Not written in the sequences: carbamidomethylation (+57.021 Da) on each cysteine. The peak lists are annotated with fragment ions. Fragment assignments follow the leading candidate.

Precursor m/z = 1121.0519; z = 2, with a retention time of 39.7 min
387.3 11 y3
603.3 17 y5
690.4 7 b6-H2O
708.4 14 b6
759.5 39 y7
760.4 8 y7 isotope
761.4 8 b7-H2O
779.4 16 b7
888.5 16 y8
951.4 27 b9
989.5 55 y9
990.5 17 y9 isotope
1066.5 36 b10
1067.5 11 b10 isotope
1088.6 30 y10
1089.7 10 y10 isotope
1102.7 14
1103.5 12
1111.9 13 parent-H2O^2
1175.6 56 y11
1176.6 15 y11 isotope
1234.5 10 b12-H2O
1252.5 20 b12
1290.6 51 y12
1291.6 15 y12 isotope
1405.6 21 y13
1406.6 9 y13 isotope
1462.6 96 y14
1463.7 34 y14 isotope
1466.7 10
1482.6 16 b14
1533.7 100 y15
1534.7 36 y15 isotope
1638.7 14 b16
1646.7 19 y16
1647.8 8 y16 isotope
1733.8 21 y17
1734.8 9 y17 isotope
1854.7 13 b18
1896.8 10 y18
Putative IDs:
1. SKEYSIAGDDSVTEGVTDLVR | secure, 99%
Calculated mass: 2240.0808 Da
Precursor mass error: +3.8 ppm
Share of listed intensity explained: 96%
Cleavages seen: 14 of 20
Order taken from the database: S1-E3, G15-V16, T17-D18, L19-R21

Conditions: Sample details: run type: standard; material: synthetic tryptic peptide pool. The measurements used Orbitrap Fusion ETD as the mass spectrometer and CID for fragmentation. MS2 resolution: low (0.5 m/z tolerance). Origin: chemical peptide synthesis.